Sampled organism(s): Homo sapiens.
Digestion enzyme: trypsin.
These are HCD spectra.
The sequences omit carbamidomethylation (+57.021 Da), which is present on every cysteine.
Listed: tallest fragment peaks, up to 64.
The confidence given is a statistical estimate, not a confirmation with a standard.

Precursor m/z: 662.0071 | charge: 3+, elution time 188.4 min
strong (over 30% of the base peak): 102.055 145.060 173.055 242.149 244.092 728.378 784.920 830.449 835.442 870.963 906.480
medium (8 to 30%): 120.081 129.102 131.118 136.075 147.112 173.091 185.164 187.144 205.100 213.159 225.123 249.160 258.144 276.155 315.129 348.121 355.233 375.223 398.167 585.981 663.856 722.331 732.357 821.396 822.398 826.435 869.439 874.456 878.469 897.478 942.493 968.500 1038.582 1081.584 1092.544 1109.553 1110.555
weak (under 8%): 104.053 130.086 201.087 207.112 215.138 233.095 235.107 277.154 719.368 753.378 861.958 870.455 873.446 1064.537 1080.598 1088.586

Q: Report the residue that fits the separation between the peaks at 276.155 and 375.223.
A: Peak-to-peak difference 99.068; matches valine (V), residue mass 99.068.

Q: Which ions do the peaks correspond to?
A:
  147.11 y1
  276.16 y2
  375.22 y3
  732.36 y6
  942.49 y8
  663.86 y11^2
  728.38 y12^2
  784.92 y13^2
  835.44 y14^2
  870.96 y15^2
  906.48 y16^2
  173.06 b1
  244.09 b2
  315.13 b3
  129.10 y1-H2O
  130.09 y1-NH3
  258.14 y2-H2O
  719.37 y12-H2O^2
  826.44 y14-H2O^2
  861.96 y15-H2O^2
  897.48 y16-H2O^2
  398.17 b4-H2O
  145.06 a1
  173.09 AT internal
  187.14 TL-CO internal
  215.14 TL internal
  102.06 E immonium
  104.05 M immonium

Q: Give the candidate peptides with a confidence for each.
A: (+43.01)-EAATLEVERPLPMEVEK, probability 99%

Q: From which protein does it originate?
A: Hepatoma-derived growth factor (HDGF, P51858), residues 181 to 197.

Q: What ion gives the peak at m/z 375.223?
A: m/z 375.223 = y3; the last 3 residues (VEK), charge 1+.

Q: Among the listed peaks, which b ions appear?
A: b1, b2 and b3.

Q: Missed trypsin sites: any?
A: Missed cleavages: none.